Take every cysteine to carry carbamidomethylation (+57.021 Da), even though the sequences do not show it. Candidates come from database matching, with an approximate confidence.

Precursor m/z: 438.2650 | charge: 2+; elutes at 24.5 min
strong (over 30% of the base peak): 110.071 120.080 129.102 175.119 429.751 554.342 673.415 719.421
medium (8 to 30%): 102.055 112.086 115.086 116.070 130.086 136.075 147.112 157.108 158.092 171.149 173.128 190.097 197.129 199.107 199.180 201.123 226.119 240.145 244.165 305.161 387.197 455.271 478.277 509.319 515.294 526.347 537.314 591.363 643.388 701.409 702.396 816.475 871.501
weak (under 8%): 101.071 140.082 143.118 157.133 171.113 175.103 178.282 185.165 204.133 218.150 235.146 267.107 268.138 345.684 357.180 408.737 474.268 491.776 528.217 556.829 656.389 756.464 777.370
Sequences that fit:
1) RQLGVFR (very high)
PTMs: none | Monoisotopic mass: 874.5137 Da | Precursor mass error: +2.0 ppm | Cleavages seen: 6 of 6 | Order not shown by the fragments: none
Labelled peaks: 175.119 (y1); 429.751 (precursor-NH3^2+); 120.080 (imm. F); 719.421 (y6); 673.415 (a6); 554.342 (b5); 591.363 (y5); 701.409 (b6); 158.092 (y1-NH3); 526.347 (a5); 157.108 (y1-H2O); 305.161 (y2-NH3); 112.086 (imm. R-NH3); 537.314 (b5-NH3); 455.271 (b4); 702.396 (y6-NH3); 478.277 (y4); 143.118 (internal LG-CO); 101.071 (imm. Q); 268.138 (b2-NH3); 171.113 (internal LG)

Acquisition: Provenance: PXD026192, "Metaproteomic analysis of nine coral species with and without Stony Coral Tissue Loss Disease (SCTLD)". Experimental condition: organism: Meandrina meandrites; material: coral nubbin (tissue with skeleton). Enzymatic digestion was performed using trypsin. The data come from Orbitrap Fusion Lumos.